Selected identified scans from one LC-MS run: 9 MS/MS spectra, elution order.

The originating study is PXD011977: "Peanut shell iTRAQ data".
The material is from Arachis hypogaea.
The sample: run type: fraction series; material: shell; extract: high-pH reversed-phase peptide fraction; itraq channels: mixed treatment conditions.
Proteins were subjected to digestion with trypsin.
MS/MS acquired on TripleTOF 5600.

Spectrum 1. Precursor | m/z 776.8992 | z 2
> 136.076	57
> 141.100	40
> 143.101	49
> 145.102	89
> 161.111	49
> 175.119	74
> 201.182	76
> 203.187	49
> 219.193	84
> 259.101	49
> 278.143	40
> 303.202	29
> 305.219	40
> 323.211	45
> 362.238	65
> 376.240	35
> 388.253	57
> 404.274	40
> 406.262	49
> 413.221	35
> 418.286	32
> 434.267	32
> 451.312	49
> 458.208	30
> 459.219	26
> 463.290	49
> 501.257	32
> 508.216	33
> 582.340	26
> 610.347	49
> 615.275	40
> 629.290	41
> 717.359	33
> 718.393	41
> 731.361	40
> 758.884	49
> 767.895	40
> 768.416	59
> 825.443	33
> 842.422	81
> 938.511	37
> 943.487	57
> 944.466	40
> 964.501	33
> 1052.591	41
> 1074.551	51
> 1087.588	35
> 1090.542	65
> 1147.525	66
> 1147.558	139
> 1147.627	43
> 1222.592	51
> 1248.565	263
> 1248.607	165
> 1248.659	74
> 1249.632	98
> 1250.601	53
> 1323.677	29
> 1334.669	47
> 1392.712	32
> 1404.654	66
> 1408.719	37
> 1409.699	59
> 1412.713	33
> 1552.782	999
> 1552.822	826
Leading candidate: [iTRAQ8plex]-TGFTGGLNYYR
Est. probability: 0.90
Molecular formula: C64[13C]7H105N18[15N]O20
Monoisotopic mass: 1551.7988 Da
Mass error: -9.7 ppm
Neutral mass: 1551.784 Da
What each peak is:
1147.558: y10
842.422: y7
175.119: y1
1090.542: y9
768.416: b5
136.076: Y immonium
463.290: b2
406.262: b1
610.347: b3
767.895: precursor-H2O++
938.511: b7
825.443: b6

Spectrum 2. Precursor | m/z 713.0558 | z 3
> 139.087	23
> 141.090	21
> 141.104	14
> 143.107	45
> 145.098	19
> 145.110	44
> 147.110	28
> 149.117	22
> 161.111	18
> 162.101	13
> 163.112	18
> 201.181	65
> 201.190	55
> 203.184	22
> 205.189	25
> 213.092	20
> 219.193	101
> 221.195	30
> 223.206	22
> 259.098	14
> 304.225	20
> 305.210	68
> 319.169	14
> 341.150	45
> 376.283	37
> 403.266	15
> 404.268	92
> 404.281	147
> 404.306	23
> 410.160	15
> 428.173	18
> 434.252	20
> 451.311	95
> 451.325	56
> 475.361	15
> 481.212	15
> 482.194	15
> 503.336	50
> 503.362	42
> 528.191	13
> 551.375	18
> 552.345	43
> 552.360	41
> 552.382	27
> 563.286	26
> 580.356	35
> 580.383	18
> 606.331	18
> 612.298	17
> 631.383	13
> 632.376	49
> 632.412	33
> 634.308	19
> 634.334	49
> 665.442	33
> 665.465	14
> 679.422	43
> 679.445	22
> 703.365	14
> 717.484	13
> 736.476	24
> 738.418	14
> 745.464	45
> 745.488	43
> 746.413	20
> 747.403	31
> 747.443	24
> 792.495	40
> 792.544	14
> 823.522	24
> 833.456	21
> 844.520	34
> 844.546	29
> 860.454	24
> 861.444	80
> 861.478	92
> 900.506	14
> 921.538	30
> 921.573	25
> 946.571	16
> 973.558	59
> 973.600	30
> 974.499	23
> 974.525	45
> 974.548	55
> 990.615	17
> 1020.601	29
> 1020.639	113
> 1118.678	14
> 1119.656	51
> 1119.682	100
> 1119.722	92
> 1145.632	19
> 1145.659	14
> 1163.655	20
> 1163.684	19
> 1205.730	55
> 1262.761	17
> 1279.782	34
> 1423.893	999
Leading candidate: [iTRAQ8plex]-EEAINIPDQSAITK[iTRAQ8plex]
Est. probability: 0.90
Molecular formula: C79[13C]14H157N23[15N]2O31
Monoisotopic mass: 2136.1888 Da
Mass error: -20.2 ppm
Neutral mass: 2136.146 Da
What each peak is:
861.478: b5
305.210: cleaved tag
451.325: y1
974.548: b6
634.334: b3
552.360: y2
665.442: y3
736.476: y4
823.522: y5
434.252: b1
1163.655: y8
606.331: a3
1145.659: y8-H2O

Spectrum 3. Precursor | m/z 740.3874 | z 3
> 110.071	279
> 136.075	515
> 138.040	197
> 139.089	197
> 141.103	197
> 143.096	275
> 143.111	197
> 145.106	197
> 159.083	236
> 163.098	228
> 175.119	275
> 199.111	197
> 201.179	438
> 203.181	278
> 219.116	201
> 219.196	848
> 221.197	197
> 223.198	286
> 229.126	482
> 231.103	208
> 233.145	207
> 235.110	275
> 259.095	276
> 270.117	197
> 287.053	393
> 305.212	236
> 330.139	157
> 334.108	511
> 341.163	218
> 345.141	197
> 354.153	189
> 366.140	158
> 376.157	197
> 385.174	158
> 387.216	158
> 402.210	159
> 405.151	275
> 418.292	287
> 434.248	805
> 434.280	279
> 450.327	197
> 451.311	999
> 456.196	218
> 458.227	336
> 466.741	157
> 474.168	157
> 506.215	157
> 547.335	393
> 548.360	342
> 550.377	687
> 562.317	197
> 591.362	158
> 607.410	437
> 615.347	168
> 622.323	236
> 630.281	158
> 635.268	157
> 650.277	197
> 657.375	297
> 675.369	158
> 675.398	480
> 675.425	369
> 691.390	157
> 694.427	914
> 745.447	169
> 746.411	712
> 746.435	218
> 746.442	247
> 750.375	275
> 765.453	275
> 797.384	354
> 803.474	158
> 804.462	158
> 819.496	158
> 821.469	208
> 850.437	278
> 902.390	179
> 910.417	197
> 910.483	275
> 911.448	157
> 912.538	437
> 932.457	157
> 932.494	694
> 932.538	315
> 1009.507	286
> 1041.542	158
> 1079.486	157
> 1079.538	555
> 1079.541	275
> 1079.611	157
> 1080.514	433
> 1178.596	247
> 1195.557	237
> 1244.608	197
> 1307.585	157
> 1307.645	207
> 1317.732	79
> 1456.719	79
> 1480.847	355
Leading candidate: [iTRAQ8plex]-EIQAGEM[Oxidation]VEFASGVK[iTRAQ8plex]
Est. probability: 0.99
Molecular formula: C83[13C]14H159N23[15N]2O31S
Monoisotopic mass: 2218.1765 Da
Mass error: -16.3 ppm
Neutral mass: 2218.140 Da
What each peak is:
451.311: y1
694.427: y4
434.248: b1
932.494: b6
550.377: y2
1079.538: b7
675.398: b3
912.538: y6
607.410: y3
547.335: b2
657.375: b3-H2O
1178.596: b8
305.212: cleaved tag
746.435: b4
1307.645: b9
562.317: y8-NH3++
1456.719: y11-NH3

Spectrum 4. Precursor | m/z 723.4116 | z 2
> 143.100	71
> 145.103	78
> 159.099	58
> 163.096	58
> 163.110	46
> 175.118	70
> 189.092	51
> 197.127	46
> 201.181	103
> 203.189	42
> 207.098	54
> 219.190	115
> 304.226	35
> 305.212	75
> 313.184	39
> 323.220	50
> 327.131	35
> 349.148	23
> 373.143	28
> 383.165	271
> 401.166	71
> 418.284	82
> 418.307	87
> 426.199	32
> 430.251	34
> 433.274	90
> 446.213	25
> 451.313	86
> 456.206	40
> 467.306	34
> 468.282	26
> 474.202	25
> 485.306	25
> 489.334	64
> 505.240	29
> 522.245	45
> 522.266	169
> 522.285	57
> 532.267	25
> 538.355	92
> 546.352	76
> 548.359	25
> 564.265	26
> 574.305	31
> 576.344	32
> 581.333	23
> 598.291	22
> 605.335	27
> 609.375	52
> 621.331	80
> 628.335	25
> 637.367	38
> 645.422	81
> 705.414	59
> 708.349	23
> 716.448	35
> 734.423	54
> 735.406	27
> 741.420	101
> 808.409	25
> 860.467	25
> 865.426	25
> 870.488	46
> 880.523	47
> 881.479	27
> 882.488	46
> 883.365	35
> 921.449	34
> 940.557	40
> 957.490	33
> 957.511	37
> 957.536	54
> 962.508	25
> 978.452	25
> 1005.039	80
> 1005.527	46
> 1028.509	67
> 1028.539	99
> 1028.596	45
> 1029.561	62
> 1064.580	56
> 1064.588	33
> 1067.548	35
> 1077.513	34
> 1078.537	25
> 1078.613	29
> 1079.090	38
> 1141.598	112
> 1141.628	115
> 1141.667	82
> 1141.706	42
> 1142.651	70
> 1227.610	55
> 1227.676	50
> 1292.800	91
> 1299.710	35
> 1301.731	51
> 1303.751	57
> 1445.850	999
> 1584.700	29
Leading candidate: [iTRAQ8plex]-IASEWAPVIR
Est. probability: 0.90
Molecular formula: C60[13C]7H108N17[15N]O17
Monoisotopic mass: 1444.8345 Da
Mass error: -17.9 ppm
Neutral mass: 1444.809 Da
What each peak is:
1028.539: y9
305.212: cleaved tag
175.118: y1
489.334: b2
705.414: b4
870.488: y7
957.511: y8
467.306: y4-NH3
962.508: b6
Another precursor seems to contribute: [iTRAQ8plex]-QLVASGK[iTRAQ8plex]PDNFGGEFLVPSYR (4+, m/z 723.14): y4 522.266, b2 546.352, y5 621.331, b3 645.422, y7 881.479, y9 1067.548

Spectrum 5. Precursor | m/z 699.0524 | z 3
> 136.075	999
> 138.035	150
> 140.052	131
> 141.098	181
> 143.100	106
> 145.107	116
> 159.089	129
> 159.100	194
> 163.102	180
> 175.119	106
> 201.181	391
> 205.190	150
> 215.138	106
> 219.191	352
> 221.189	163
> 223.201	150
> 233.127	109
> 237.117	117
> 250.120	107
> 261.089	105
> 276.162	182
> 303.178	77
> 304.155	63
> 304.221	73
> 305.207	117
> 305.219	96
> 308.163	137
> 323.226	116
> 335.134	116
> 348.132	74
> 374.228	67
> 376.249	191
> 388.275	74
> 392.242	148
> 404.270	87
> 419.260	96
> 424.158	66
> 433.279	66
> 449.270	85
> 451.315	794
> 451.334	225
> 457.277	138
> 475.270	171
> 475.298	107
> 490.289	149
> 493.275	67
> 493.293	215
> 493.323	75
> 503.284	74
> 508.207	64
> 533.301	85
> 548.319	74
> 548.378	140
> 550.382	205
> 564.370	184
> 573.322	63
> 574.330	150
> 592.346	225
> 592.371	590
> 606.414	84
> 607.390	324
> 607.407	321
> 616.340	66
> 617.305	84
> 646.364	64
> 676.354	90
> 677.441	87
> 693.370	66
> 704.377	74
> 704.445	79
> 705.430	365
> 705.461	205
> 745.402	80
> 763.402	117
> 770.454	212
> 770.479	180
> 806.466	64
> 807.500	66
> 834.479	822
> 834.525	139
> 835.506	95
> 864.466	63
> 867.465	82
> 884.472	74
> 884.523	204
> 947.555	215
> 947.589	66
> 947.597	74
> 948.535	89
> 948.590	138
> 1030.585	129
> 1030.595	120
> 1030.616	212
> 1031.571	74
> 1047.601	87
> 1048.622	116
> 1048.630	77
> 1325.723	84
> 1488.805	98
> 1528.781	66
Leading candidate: [iTRAQ8plex]-STVLELTYNYGVK[iTRAQ8plex]
Est. probability: 0.99
Molecular formula: C82[13C]14H155N21[15N]2O28
Monoisotopic mass: 2094.1822 Da
Mass error: -22.3 ppm
Species: Arachis hypogaea
Neutral mass: 2094.135 Da
What each peak is:
136.075: Y immonium
834.479: b5
451.315: y1
592.371: b3
607.407: y3
947.555: b6
493.293: b2
1030.616: b7-H2O
550.382: y2
884.523: y5
564.370: a3
770.479: y4
392.242: b1
335.134: int NYG
1048.622: b7
1488.805: b10
1325.723: b9
1528.781: b11-NH3

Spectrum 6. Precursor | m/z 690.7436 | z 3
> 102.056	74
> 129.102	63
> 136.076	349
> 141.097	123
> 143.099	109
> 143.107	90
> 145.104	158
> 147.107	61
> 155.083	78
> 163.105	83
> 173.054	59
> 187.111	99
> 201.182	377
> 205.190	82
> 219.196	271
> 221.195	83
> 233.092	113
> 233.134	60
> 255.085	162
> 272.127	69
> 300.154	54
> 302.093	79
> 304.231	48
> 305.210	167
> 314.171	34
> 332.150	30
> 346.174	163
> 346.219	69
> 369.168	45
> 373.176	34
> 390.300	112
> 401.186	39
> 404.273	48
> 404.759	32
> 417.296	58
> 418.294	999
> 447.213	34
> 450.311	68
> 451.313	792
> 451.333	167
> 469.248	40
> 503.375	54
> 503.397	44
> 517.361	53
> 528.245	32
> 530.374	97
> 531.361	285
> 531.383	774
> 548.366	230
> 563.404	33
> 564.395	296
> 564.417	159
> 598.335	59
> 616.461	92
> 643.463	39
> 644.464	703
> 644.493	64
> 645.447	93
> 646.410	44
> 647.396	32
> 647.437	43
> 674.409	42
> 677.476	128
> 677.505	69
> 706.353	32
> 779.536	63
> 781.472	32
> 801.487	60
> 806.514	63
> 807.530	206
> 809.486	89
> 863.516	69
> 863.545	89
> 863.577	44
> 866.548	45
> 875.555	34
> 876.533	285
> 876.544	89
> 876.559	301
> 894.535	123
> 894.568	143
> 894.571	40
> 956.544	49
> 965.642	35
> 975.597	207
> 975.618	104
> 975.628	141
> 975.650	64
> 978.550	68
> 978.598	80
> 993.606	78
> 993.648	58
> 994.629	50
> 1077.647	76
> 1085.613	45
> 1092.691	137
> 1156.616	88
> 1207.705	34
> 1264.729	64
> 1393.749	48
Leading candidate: [iTRAQ8plex]-IIIYSVVDGELLK[iTRAQ8plex]
Est. probability: 0.99
Molecular formula: C83[13C]14H164N20[15N]2O26
Monoisotopic mass: 2069.2598 Da
Mass error: -24.5 ppm
Neutral mass: 2069.209 Da
What each peak is:
418.294: b1
451.313: y1
531.383: b2
644.464: b3
136.076: Y immonium
564.395: y2
807.530: b4
305.210: cleaved tag
894.568: b5
1092.691: b7
677.476: y3
390.300: a1
975.618: b6-H2O
616.461: a3
876.544: b5-H2O
863.545: y5
1077.647: y7
102.056: E immonium
1264.729: b9
806.514: y4
173.054: int DG
993.648: b6
300.154: int GEL
503.375: a2
1207.705: b8
314.171: int VVD

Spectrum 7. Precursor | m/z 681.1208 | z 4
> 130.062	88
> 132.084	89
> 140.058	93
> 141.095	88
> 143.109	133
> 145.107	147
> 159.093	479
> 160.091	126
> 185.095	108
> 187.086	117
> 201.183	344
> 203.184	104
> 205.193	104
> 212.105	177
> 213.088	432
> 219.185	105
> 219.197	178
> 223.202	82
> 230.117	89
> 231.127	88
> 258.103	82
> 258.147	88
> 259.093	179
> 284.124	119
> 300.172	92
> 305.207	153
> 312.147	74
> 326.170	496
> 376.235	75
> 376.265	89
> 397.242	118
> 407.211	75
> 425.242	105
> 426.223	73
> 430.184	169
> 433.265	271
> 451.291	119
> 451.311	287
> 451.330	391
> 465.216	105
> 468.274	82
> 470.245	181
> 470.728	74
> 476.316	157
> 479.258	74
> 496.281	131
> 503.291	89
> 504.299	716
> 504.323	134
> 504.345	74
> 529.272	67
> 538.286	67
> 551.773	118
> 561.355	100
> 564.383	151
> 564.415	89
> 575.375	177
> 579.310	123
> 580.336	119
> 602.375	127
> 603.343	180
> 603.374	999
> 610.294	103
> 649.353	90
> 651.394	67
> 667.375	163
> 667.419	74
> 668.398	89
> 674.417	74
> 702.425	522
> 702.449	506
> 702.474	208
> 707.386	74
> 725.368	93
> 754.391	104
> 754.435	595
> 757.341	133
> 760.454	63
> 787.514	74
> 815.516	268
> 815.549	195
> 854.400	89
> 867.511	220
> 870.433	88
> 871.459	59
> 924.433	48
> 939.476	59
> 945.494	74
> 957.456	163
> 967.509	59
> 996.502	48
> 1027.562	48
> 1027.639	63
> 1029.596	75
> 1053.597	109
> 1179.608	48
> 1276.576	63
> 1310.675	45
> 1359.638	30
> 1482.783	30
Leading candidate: [iTRAQ8plex]-AGAVVLPDLVATQEWLSSEK[iTRAQ8plex]
Est. probability: 0.99
Molecular formula: C109[13C]14H201N29[15N]2O37
Monoisotopic mass: 2720.5210 Da
Mass error: -24.6 ppm
Neutral mass: 2720.454 Da
What each peak is:
603.374: b4
504.299: b3
754.435: y4
702.449: b5
326.170: int LPD
159.093: W immonium
451.311: y1
433.265: b2
815.516: b6
867.511: y5
575.375: a4
476.316: a3
1053.597: y6
945.494: y14-NH3++
1310.675: y8
1482.783: y10

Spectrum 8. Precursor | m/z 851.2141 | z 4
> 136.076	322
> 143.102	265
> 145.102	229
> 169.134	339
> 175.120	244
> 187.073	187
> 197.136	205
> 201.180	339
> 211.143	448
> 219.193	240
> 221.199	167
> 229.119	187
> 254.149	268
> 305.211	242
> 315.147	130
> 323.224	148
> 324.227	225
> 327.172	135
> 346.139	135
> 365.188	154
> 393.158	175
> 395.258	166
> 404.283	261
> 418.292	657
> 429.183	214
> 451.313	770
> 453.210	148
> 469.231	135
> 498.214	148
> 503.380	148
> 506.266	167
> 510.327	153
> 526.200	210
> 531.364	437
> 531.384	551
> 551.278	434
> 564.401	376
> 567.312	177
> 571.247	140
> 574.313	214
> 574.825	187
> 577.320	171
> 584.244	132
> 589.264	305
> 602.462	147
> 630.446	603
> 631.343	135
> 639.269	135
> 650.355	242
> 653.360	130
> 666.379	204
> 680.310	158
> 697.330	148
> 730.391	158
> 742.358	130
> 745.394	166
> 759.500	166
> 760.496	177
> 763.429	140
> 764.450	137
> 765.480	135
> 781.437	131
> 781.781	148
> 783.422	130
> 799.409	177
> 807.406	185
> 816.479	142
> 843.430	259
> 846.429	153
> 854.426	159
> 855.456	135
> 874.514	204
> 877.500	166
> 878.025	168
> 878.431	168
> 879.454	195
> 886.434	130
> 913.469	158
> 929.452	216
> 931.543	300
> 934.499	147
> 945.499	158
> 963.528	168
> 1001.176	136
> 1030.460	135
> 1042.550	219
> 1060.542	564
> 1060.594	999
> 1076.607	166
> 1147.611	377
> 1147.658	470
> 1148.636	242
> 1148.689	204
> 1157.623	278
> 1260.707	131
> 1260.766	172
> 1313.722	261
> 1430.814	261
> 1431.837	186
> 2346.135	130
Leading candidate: [iTRAQ8plex]-LLVEDGEPVGYGDPLIAVLPSFHDIK[iTRAQ8plex]
Est. probability: 0.99
Molecular formula: C144[13C]14H249N35[15N]2O45
Monoisotopic mass: 3400.8744 Da
Mass error: -13.8 ppm
Neutral mass: 3400.827 Da
What each peak is:
1060.594: b7
451.313: y1
418.292: b1
630.446: b3
531.384: b2
1147.658: y7
564.401: y2
136.076: Y immonium
931.543: b6
1157.623: b8
254.149: int PVG
1313.722: b10
1430.814: y10
305.211: cleaved tag
324.227: int PLI
574.313: y7++
874.514: b5
759.500: b4
503.380: a2
697.330: int PSFHDI
602.462: a3
816.479: y4
584.244: int PSFHD
781.437: y19+++
1260.707: y8

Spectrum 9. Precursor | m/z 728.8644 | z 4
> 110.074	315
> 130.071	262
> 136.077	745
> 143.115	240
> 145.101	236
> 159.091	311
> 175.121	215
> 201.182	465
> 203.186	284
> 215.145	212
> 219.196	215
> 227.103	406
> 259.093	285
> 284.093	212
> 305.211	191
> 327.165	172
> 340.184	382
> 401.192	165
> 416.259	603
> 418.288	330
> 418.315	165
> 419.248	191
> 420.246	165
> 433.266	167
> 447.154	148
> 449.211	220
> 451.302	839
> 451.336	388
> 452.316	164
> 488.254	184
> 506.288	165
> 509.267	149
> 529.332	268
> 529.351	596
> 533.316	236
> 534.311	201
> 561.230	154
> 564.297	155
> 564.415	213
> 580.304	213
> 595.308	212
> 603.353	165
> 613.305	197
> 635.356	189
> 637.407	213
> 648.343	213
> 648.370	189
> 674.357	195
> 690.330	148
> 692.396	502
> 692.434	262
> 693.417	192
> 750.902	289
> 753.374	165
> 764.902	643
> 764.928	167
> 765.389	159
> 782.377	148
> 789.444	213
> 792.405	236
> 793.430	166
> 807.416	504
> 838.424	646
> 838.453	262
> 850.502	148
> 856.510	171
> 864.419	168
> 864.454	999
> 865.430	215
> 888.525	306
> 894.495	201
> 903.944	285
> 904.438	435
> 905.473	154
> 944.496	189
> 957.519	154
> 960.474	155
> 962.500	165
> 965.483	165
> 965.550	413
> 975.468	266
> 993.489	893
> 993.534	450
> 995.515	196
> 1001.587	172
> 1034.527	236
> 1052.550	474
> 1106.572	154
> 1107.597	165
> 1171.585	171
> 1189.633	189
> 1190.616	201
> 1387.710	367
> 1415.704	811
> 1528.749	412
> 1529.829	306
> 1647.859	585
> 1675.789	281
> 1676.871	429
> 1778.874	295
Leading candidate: [iTRAQ8plex]-LDDFVASHPELFMIEGDYIQLR
Est. probability: 0.99
Molecular formula: C126[13C]7H202N31[15N]O39S
Monoisotopic mass: 2911.4733 Da
Mass error: -15.4 ppm
Neutral mass: 2911.428 Da
What each peak is:
864.454: y7
993.489: y8
1415.704: b10
136.077: Y immonium
838.424: b12++
764.902: b11++
416.259: y3
529.351: y4
807.416: y6
692.396: y5
1052.550: b7
904.438: b13++ iso1
340.184: int PEL
1387.710: a10
418.288: b1
110.074: H immonium
903.944: b13++
975.468: y8-H2O
533.316: b2
1034.527: b7-H2O
175.121: y1
648.343: b3
595.308: b8++
894.495: b5
305.211: cleaved tag
1189.633: b8
488.254: y8-H2O++
1171.585: b8-H2O
965.483: y16-H2O++
960.474: b14++
1106.572: y9